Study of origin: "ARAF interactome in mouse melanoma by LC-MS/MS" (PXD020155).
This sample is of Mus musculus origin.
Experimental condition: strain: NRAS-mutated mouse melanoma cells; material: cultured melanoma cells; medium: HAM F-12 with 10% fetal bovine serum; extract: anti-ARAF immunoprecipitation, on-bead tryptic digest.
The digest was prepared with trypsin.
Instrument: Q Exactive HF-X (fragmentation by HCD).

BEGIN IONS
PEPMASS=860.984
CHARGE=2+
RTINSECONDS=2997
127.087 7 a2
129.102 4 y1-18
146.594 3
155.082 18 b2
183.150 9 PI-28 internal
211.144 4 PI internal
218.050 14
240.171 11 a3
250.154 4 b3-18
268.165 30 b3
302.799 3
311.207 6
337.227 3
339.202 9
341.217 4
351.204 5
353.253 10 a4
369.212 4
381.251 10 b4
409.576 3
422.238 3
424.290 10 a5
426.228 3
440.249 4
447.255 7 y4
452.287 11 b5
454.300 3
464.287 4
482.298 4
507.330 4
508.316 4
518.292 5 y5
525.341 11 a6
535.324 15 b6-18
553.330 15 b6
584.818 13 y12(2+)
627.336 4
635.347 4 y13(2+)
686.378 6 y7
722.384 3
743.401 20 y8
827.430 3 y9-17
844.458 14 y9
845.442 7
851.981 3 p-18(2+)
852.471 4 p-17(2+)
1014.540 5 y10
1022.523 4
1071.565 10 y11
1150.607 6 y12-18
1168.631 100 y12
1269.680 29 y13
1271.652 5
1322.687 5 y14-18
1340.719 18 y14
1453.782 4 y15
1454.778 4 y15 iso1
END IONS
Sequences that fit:
- GPILATPGK[Acetyl]TGPAATQAK (confidence 0.90)
PTMs: acetylation on K9; Chemical formula: C76H129N21O24; Calculated monoisotopic mass: 1719.9519 Da; Source protein: Treacle protein (Tcof1, O08784); Protein positions: 319-336; Species: Mus musculus; Stretches of unproven order: G1-P2, P12-A13, T15-K18